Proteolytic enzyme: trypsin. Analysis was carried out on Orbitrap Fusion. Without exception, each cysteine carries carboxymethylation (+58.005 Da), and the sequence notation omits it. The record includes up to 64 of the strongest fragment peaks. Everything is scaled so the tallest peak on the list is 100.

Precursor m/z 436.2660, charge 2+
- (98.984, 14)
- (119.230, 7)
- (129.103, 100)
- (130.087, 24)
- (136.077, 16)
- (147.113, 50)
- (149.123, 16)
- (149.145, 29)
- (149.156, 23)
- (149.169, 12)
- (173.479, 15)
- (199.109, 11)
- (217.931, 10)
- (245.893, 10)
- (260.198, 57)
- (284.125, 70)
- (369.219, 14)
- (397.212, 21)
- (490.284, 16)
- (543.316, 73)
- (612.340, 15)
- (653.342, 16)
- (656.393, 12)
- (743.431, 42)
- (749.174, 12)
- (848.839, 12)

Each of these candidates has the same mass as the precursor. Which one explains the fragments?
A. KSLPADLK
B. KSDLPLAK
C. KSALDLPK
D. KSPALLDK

KSLPADLK, listed as A. Looking at matched b and y ions, we get 6 for A, 3 for B, 3 for C and 3 for D.

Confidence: 99%
Matched peaks:
- 129.103: y(1)-H2O
- 543.316: y(5)
- 284.125: PAD internal
- 260.198: y(2)
- 147.113: y(1)
- 743.431: y(7)
- 130.087: y(1)-NH3
- 397.212: LPAD internal
- 612.340: b(6)
- 656.393: y(6)
- 199.109: b(2)-NH3